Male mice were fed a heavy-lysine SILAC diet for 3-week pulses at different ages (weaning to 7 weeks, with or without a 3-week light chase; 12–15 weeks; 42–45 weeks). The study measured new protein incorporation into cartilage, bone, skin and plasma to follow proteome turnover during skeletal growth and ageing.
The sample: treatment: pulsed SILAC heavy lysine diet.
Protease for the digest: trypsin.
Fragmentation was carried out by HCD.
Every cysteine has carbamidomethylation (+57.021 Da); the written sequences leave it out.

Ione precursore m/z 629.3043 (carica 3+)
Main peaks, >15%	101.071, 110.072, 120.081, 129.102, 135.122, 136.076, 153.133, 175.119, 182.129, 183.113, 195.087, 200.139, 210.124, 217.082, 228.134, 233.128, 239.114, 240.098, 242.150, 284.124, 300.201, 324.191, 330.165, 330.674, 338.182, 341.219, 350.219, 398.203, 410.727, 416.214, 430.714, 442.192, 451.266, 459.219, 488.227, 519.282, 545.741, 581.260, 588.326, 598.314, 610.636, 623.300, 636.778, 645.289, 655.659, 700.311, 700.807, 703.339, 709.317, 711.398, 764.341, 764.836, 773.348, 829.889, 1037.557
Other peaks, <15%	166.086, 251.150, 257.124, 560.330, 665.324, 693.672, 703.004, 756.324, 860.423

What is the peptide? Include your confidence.
QVLQQQADDAEERAER
Probability: 99%

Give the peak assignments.
m/z 101.071: a1
m/z 175.119: y1
m/z 200.139: a2
m/z 210.124: b2-H2O
m/z 228.134: b2
m/z 242.150: int. LQ
m/z 257.124: int. QQ
m/z 324.191: b3-NH3
m/z 330.674: y5++
m/z 341.219: b3
m/z 430.714: y7++
m/z 451.266: b4-H2O
m/z 488.227: y8++
m/z 545.741: y9++
m/z 581.260: y10++
m/z 623.300: parent-H2O+++
m/z 636.778: y11-NH3++
m/z 645.289: y11++
m/z 700.311: y12-H2O++
m/z 700.807: y12-NH3++
m/z 709.317: y12++
m/z 764.341: y13-H2O++
m/z 764.836: y13-NH3++
m/z 773.348: y13++
m/z 829.889: y14++
m/z 860.423: y7

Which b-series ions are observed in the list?
b2 and b3.

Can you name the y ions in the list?
y1, y5, y7, y8, y9, y10, y11, y12, y13 and y14.